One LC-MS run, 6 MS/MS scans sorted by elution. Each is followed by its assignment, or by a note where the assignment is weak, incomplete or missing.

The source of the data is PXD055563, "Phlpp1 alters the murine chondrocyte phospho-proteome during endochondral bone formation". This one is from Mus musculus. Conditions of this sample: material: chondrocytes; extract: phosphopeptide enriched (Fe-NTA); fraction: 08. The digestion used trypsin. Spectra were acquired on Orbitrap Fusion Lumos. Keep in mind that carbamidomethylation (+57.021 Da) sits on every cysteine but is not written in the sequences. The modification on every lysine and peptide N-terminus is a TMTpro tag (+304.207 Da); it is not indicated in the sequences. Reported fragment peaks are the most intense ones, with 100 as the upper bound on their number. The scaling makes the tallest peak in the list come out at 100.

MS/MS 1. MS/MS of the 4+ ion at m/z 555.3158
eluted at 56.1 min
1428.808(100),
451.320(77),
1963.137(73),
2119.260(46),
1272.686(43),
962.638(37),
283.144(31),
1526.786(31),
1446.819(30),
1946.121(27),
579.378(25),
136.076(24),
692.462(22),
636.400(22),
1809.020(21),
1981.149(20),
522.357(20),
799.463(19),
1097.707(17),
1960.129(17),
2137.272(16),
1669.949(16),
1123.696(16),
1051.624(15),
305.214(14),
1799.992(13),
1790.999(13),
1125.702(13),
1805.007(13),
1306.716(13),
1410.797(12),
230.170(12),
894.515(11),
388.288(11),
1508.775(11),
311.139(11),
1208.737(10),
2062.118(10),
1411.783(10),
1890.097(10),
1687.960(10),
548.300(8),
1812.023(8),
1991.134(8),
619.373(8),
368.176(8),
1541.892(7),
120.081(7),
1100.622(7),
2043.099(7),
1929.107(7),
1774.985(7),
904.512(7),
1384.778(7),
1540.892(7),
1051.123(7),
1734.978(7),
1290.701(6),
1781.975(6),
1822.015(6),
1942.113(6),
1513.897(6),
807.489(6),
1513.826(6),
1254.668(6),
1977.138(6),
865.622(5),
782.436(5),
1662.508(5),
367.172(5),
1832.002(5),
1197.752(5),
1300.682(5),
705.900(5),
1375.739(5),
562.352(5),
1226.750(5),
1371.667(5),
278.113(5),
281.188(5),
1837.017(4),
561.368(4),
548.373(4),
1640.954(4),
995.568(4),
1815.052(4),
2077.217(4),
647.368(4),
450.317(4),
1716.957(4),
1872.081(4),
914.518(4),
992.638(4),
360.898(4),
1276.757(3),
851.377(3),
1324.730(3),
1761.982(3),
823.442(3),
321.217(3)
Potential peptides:
- RKS[+79.9663]YTSDLQK (98%)
Explained peaks:
| m/z | ion |
|---|---|
| 1428.808 | b7-H3PO4 |
| 451.320 | y1 |
| 962.638 | b3-H3PO4 |
| 1526.786 | b7 |
| 579.378 | y2 |
| 136.076 | Imm-Y |
| 692.462 | y3 |
| 1669.949 | b9-H3PO4 |
| 305.214 | tag ion |
| 1125.702 | b4-H3PO4 |
| 1306.716 | b5-H2O |
| 894.515 | y5 |
| 1508.775 | b7-H2O |
| 1541.892 | b8-H3PO4 |
| 807.489 | y4 |
| 865.622 | a2 |
| 562.352 | y2-NH3 |
| 1226.750 | b5-H3PO4 |
| 561.368 | y2-H2O |
| 995.568 | y6 |
| 1324.730 | b5 |

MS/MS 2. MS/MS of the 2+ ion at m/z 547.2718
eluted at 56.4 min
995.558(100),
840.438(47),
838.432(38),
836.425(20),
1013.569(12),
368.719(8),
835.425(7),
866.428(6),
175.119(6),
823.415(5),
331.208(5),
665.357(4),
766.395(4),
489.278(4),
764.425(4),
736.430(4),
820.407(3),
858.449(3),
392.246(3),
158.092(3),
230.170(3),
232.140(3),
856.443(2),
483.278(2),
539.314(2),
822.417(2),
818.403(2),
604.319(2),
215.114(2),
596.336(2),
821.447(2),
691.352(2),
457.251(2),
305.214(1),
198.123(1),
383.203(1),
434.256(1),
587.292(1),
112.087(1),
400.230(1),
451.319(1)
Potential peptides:
- SFGS[+79.9663]VGR (90%)
Explained peaks:
| m/z | ion |
|---|---|
| 175.119 | y1 |
| 331.208 | y3 |
| 665.357 | b4-H3PO4 |
| 764.425 | b5-H3PO4 |
| 392.246 | b1 |
| 158.092 | y1-NH3 |
| 232.140 | y2 |
| 539.314 | b2 |
| 604.319 | y6-H3PO4 |
| 215.114 | y2-NH3 |
| 596.336 | b3 |
| 821.447 | b6-H3PO4 |
| 457.251 | y5-H3PO4 |
| 305.214 | tag ion |
| 112.087 | Imm-R-NH3 |
| 400.230 | y4-H3PO4 |

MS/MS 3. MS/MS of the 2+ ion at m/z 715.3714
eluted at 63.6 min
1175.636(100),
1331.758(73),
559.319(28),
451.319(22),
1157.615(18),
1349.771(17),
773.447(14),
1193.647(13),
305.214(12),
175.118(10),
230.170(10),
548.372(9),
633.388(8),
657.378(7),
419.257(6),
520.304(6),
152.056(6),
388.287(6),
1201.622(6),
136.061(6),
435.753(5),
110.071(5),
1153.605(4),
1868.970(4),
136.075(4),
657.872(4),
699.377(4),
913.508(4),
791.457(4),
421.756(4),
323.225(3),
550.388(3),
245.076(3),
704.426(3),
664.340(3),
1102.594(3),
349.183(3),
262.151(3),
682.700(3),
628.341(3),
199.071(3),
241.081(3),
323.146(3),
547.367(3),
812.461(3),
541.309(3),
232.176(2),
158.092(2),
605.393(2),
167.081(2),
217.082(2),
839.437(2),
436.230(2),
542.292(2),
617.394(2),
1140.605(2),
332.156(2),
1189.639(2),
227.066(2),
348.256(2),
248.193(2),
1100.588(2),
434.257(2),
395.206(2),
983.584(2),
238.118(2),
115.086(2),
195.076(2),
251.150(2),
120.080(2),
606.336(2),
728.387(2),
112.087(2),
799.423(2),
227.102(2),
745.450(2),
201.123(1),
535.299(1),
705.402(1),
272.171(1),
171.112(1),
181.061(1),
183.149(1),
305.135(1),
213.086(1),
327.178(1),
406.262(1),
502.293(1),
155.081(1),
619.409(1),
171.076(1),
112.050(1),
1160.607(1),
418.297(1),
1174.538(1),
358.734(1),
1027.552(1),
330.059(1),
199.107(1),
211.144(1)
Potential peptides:
- NTLAS[+79.9663]PLSSR (99%)
Explained peaks:
| m/z | ion |
|---|---|
| 559.319 | y5 |
| 773.447 | b5-H3PO4 |
| 305.214 | tag ion |
| 175.118 | y1 |
| 633.388 | b3 |
| 419.257 | b1 |
| 520.304 | b2 |
| 699.377 | y7-H3PO4 |
| 913.508 | y9-H3PO4 |
| 704.426 | b4 |
| 349.183 | y3 |
| 262.151 | y2 |
| 628.341 | y6-H3PO4 |
| 812.461 | y8-H3PO4 |
| 541.309 | y5-H2O |
| 158.092 | y1-NH3 |
| 605.393 | a3 |
| 542.292 | y5-NH3 |
| 332.156 | y3-NH3 |
| 983.584 | b7-H3PO4 |
| 112.087 | Imm-R-NH3 |
| 502.293 | b2-H2O |

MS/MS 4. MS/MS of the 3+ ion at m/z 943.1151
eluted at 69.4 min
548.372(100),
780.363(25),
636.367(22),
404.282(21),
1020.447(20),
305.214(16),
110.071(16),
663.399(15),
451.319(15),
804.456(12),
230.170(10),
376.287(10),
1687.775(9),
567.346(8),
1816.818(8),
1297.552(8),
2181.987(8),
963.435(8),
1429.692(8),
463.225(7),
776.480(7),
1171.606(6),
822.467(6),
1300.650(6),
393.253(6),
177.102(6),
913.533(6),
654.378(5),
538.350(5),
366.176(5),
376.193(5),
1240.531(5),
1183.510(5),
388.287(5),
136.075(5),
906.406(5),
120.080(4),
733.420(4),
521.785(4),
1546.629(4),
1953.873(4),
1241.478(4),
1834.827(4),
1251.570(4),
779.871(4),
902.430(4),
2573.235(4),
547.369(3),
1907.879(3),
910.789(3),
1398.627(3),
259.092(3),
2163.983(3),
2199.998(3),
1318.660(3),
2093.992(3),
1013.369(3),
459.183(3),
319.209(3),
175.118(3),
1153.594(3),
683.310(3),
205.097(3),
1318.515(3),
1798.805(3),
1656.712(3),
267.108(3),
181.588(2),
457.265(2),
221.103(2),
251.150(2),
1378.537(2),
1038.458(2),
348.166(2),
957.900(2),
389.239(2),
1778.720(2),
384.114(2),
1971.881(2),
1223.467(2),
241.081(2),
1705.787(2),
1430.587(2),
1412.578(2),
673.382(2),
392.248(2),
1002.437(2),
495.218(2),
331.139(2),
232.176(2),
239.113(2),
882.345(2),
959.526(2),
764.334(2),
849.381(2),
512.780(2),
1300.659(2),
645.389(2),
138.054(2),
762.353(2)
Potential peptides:
- VYSPAHT[+79.9663]EEEEEEHLDPK (60%)
- VYS[+79.9663]PAHTEEEEEEHLDPK (35%)
Localization is not certain.
Explained peaks, taking the likeliest candidate:
| m/z | ion |
|---|---|
| 548.372 | y2 |
| 636.367 | b3-H2O |
| 404.282 | b1 |
| 305.214 | tag ion |
| 110.071 | Imm-H |
| 663.399 | y3 |
| 451.319 | y1 |
| 804.456 | b5-H2O |
| 376.287 | a1 |
| 1687.775 | y11 |
| 567.346 | b2 |
| 1816.818 | b13-H3PO4 |
| 2181.987 | b16-H3PO4 |
| 1429.692 | y9 |
| 776.480 | y4 |
| 822.467 | b5 |
| 1300.650 | b9-H3PO4 |
| 913.533 | y5 |
| 654.378 | b3 |
| 366.176 | int(HLD) |
| 136.075 | Imm-Y |
| 733.420 | b4-H2O |
| 521.785 | b7-H3PO4++ |
| 1953.873 | b14-H3PO4 |
| 1251.570 | b8-H2O |
| 779.871 | y10++ |
| 1907.879 | y13-H3PO4 |
| 1398.627 | b9 |
| 259.092 | int(EE) |
| 1656.712 | b11 |
| 267.108 | int(EH) |
| 251.150 | int(HL) |
| 957.900 | b13++ |
| 241.081 | int(EE-H2O) |
| 495.218 | int(EHLD) |
| 239.113 | int(EH-CO) |
| 959.526 | b6 |
| 764.334 | b10++ |
| 1300.659 | y8 |
| 645.389 | y3-H2O |

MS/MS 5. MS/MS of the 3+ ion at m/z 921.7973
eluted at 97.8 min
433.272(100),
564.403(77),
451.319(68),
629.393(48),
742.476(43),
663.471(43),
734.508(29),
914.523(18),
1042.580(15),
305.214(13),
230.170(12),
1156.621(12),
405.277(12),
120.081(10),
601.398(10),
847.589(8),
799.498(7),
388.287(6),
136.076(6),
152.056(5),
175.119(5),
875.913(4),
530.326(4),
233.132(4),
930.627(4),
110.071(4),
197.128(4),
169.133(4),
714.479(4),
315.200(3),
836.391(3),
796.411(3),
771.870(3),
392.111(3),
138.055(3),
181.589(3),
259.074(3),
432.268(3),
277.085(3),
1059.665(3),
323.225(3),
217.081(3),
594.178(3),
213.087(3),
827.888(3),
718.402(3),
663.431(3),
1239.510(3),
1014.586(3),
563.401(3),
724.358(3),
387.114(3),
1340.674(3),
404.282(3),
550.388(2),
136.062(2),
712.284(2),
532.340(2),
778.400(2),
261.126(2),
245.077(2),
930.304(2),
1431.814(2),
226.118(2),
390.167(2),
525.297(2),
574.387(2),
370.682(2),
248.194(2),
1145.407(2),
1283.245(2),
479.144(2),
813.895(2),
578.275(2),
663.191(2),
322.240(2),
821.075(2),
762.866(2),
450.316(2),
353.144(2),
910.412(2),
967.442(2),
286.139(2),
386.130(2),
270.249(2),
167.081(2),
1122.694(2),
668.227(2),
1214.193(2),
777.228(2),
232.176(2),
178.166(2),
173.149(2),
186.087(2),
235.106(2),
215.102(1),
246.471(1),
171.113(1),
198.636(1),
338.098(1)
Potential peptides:
- QPVIGDQNSDS[+79.9663]DEM[+15.9949]LAVLK (55%)
- QPVIGDQNS[+79.9663]DSDEM[+15.9949]LAVLK (45%)
Localization is not certain.
Explained peaks, taking the likeliest candidate:
| m/z | ion |
|---|---|
| 433.272 | b1 |
| 564.403 | y2 |
| 451.319 | y1 |
| 629.393 | b3 |
| 742.476 | b4 |
| 663.471 | y3 |
| 734.508 | y4 |
| 914.523 | b6 |
| 1042.580 | b7 |
| 305.214 | tag ion |
| 1156.621 | b8 |
| 405.277 | a1 |
| 601.398 | a3 |
| 847.589 | y5 |
| 799.498 | b5 |
| 530.326 | b2 |
| 233.132 | int(M[+15.9949]L-CO) |
| 930.627 | y6-CH4SO |
| 197.128 | int(PV) |
| 169.133 | int(PV-CO) |
| 714.479 | a4 |
| 392.111 | int(DEM[+15.9949]) |
| 259.074 | int(EM[+15.9949]-H2O) |
| 277.085 | int(EM[+15.9949]) |
| 1059.665 | y7-CH4SO |
| 217.081 | int(DE-CO) |
| 1014.586 | a7 |
| 1340.674 | b10-H2O |
| 261.126 | int(M[+15.9949]L) |
| 245.077 | int(DE) |
| 390.167 | int(EM[+15.9949]L) |
| 286.139 | int(IGD) |
| 171.113 | int(IG) |

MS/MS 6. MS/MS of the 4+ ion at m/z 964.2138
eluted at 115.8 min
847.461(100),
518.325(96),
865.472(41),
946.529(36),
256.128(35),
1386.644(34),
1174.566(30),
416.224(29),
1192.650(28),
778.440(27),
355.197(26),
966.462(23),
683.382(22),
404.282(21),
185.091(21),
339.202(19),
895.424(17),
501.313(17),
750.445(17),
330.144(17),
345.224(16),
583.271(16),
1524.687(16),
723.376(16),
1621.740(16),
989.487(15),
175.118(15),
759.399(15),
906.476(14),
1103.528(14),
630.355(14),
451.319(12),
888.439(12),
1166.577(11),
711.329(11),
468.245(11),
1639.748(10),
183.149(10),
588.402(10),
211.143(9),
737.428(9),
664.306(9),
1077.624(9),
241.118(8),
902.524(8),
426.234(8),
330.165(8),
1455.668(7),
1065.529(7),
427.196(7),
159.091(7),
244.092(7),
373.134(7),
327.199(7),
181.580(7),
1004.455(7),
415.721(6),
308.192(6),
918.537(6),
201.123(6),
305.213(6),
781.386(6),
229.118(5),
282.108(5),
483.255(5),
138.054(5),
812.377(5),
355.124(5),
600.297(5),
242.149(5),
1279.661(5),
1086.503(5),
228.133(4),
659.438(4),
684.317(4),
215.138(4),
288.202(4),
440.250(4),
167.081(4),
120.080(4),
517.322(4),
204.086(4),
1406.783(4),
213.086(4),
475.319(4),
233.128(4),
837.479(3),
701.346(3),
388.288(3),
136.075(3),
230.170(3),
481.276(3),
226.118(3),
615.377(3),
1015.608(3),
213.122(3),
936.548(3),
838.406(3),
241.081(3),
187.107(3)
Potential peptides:
- VNPYSVIDITPLQEDQPSS[+79.9663]PDANTEEEGVGLR (90%)
- VNPYSVIDITPLQEDQPS[+79.9663]SPDANTEEEGVGLR (5%)
Localization is not certain.
Explained peaks, taking the likeliest candidate:
| m/z | ion |
|---|---|
| 847.461 | b5-H2O |
| 518.325 | b2 |
| 865.472 | b5 |
| 946.529 | b6-H2O |
| 1386.644 | y13 |
| 1174.566 | y11 |
| 1192.650 | b8 |
| 778.440 | b4 |
| 404.282 | b1 |
| 185.091 | int(PS) |
| 339.202 | int(PLQ) |
| 501.313 | y5 |
| 750.445 | a4 |
| 345.224 | y3 |
| 583.271 | int(PLQED) |
| 989.487 | y9 |
| 175.118 | y1 |
| 759.399 | y7 |
| 1103.528 | y10 |
| 630.355 | y6 |
| 888.439 | y8 |
| 711.329 | int(PLQEDQ) |
| 468.245 | int(PLQE) |
| 1639.748 | y16-H3PO4 |
| 183.149 | int(PL-CO) |
| 211.143 | int(PL) |
| 1077.624 | b7 |
| 330.165 | int(DIT) |
| 1455.668 | y14-H3PO4 |
| 244.092 | int(DQ) |
| 373.134 | int(QED) |
| 327.199 | int(GVGL) |
| 201.123 | int(ID-CO) |
| 305.213 | tag ion |
| 229.118 | int(ID) |
| 355.124 | int(QED-H2O) |
| 242.149 | int(LQ) |
| 1086.503 | y10-NH3 |
| 215.138 | int(IT) |
| 288.202 | y2 |
| 440.250 | int(TPLQ) |
| 167.081 | int(PS-H2O) |
| 1406.783 | b10 |
| 213.086 | int(PD) |
| 837.479 | a5 |
| 136.075 | Imm-Y |
| 226.118 | int(QP) |
| 615.377 | b3 |
| 187.107 | int(SV) |